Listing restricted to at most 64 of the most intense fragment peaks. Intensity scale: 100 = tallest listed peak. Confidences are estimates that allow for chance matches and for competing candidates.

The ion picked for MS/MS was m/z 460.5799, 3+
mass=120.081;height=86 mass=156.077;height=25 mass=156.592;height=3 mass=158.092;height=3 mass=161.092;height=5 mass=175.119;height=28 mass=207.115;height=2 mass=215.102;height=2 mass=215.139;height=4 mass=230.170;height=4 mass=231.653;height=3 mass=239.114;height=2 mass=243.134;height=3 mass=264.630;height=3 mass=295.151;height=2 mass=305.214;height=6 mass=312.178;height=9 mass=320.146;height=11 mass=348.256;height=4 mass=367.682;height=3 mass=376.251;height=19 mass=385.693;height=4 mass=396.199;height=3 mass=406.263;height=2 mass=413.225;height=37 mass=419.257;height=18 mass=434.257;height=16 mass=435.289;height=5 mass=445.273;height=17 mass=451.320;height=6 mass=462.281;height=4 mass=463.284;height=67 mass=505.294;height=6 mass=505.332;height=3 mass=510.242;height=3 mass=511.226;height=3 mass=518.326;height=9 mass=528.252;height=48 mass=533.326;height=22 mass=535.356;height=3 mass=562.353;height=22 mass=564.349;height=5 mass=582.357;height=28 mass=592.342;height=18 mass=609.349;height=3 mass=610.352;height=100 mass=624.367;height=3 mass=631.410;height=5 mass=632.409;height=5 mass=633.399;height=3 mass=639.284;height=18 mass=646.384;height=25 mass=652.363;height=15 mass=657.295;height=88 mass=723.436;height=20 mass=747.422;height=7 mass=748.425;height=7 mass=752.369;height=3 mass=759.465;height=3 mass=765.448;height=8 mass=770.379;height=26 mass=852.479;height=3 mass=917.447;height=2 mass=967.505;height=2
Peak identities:
175.119 y1+
312.178 y2+
156.592 y2++
413.225 y3+
207.115 y3++
528.252 y4+
264.630 y4++
657.295 y5+
770.379 y6+
385.693 y6++
917.447 y7+
376.251 b1+
463.284 b2+
610.352 b3+
723.436 b4+
852.479 b5+
967.505 b6+
158.092 y1-NH3+
295.151 y2-NH3+
396.199 y3-NH3+
510.242 y4-H2O+
511.226 y4-NH3+
639.284 y5-H2O+
320.146 y5-H2O++
752.369 y6-H2O+
445.273 b2-H2O+
592.342 b3-H2O+
348.256 a1+
435.289 a2+
582.357 a3+
215.139 internal LE-CO
239.114 internal TH
243.134 internal LE
120.081 immonium F
305.214 whole tag
Suggested sequence: (tmtpro)-ASFLEDTHR
Confidence: 99%
Modifications: a TMTpro tag on the N-terminus; Error: +0.9 ppm; Matched intensity: 74%; Cleavages seen: 8 of 8; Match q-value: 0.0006; From protein: Mitofusin-2 (Mfn2, Q80U63); Neutral mass: 1378.718 Da; Specificity: one end was not made by the enzyme

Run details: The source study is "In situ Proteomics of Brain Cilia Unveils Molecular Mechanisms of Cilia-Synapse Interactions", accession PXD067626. The biological material was derived from Mus musculus. Sample conditions: extract: streptavidin-enriched biotinylated proteins; fraction: fraction 4. The peptides come from proteins digested with trypsin. Fragmentation by HCD.